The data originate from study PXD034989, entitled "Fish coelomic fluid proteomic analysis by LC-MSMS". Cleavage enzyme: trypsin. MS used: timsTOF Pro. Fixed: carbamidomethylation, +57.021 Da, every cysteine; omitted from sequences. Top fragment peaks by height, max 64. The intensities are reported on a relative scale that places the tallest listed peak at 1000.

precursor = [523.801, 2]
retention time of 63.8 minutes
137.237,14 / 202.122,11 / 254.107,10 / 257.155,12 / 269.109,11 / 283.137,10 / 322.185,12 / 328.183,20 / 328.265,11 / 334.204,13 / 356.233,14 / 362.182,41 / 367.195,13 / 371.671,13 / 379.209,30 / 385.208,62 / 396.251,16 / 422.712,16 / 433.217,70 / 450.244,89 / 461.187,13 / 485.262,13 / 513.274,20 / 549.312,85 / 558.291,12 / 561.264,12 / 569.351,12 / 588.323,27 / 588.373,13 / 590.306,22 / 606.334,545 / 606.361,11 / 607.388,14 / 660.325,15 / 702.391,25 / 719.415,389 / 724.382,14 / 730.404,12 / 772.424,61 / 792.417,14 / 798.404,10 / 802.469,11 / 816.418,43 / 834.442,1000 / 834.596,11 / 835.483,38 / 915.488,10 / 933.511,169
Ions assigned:
y2	322.185
b3	328.183
y3-NH3	362.182
y3	379.209
int(VDLG)	385.208
y4-NH3	433.217
y4	450.244
y5	549.312
y6	606.334
y7-NH3	702.391
y7	719.415
y8	834.442
y9	933.511
Hits:
- LVDLGVAGFR (99%)
PTMs: none
Formula: C48H79N13O13
Monoisotopic mass: 1045.5920 Da
Intensity explained: 82%
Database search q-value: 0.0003
Observed mass: 1045.587 Da
Residues whose order the peaks leave open: F9-R10